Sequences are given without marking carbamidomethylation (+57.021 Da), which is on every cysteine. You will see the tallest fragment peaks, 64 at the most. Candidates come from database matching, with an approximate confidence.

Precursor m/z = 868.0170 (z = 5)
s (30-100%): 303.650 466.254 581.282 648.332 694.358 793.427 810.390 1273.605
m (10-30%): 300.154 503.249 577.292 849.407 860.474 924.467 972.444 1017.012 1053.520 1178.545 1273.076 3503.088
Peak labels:
- y6, 577.292
- y7, 648.332
- y9, 860.474
- y15²⁺, 810.390
- y5-NH3, 503.249
- int LDA, 300.154
Best candidate: SQSEVLDATNSVFTHLMDETVGEILYDDTHQLVAGSSAQK
P(correct): 60%
Observed mass: 4335.049 Da

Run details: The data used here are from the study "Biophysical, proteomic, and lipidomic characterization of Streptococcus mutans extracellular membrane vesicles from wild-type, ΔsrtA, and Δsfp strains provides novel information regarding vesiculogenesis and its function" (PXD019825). The sample originates from Streptococcus mutans serotype C. Experimental condition: material: cytoplasmic membrane; medium: Terleckyj defined medium; genotype: srtA deletion. Protein cleavage by trypsin. For these measurements the instrument was Q Exactive HF.